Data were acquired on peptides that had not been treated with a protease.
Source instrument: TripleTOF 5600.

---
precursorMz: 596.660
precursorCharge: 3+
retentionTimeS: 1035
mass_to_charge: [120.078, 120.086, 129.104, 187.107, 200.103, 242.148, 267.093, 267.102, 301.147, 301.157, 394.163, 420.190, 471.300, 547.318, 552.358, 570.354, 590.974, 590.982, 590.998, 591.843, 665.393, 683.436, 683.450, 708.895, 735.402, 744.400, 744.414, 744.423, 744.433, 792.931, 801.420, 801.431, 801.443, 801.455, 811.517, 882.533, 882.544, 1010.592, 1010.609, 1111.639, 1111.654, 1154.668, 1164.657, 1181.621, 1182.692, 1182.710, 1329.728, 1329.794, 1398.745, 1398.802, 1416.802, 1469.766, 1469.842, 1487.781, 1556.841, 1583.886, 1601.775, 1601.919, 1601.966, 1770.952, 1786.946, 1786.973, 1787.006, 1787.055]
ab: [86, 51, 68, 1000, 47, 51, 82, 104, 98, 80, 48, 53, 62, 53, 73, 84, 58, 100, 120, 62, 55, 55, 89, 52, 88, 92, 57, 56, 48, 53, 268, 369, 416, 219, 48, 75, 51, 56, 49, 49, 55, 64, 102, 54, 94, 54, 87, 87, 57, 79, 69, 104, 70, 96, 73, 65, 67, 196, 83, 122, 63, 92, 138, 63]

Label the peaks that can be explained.
120.078 is Imm-F | 187.107 is y2+ | 200.103 is int QA | 242.148 is int IQ | 301.147 is y3+ | 420.190 is int FSAN | 471.300 is b4+ | 547.318 is b10-H2O++ | 552.358 is b5-H2O+ | 570.354 is b5+ | 590.982 is parent-NH3+++ | 591.843 is b11++ | 665.393 is b12++ | 683.450 is b6+ | 708.895 is b13++ | 735.402 is b14-H2O++ | 744.414 is b14++ | 792.931 is b15-NH3++ | 801.431 is b15++ | 811.517 is b7+ | 882.544 is b8+ | 1010.592 is b9+ | 1111.654 is b10+ | 1164.657 is b11-H2O+ | 1182.692 is b11+ | 1329.728 is b12+ | 1416.802 is b13+

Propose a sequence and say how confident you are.
KVDKVIQAQTAFSANPA
P(correct): 99%

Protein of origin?
Syntenin-1 (SDCBP, O00560), residues 11 to 27.

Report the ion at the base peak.
The peak at m/z 187.107 is the ion y2+, which here means the last 2 residues (PA), charge 1+.